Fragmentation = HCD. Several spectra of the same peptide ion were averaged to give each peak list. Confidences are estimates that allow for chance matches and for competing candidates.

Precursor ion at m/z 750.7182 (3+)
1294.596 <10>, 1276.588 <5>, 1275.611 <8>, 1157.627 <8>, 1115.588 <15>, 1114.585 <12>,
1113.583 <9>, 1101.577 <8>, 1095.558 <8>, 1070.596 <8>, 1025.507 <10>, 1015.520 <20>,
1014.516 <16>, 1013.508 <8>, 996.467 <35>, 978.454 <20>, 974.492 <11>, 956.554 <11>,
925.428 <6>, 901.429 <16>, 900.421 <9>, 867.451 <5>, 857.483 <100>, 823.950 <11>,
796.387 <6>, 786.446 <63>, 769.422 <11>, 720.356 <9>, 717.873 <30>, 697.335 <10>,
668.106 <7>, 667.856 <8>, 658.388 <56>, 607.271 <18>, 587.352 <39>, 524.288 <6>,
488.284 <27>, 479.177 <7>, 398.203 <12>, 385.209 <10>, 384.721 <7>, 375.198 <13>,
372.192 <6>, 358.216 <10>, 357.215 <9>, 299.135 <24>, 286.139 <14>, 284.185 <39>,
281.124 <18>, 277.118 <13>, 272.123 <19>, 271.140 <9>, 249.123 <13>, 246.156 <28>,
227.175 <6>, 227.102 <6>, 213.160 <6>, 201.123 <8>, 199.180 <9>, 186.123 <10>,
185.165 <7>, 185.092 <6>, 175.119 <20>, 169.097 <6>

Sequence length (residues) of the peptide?
Residue count: 20.

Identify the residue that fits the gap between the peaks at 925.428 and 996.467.
Measured gap 71.039 versus residue mass 71.037: a match to alanine (A).

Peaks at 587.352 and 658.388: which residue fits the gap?
The difference is 71.036, which corresponds to alanine (A), residue mass 71.037.

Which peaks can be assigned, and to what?
175.119 y1 | 246.156 y2 | 375.198 y3 | 488.284 y4 | 587.352 y5 | 658.388 y6 | 786.446 y7 | 857.483 y8 | 956.554 y9 | 1070.596 y10 | 1157.627 y11 | 277.118 b2 | 796.387 b6 | 925.428 b7 | 996.467 b8 | 1294.596 b11 | 697.335 b12^2+ | 769.422 y7-NH3 | 384.721 y7-H2O^2+ | 385.209 y7-NH3^2+ | 372.192 b3-H2O | 978.454 b8-H2O | 1276.588 b11-H2O | 249.123 a2 | 169.097 internal AP | 185.092 internal PS | 185.165 internal VI-CO | 213.160 internal VI | 271.140 internal AQA | 281.124 internal PSN-H2O | 299.135 internal PSN | 398.203 internal PSNV | 479.177 internal YDEA

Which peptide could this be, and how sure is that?
EFLKYDEAPSNVAQAVIEAR [0.99]

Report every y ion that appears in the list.
y1, y2, y3, y4, y5, y6, y7, y8, y9, y10 and y11.

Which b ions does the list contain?
b2, b6, b7, b8, b11 and b12.

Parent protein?
Elongation factor G (fusA, P0A6M8), residues 683 to 702.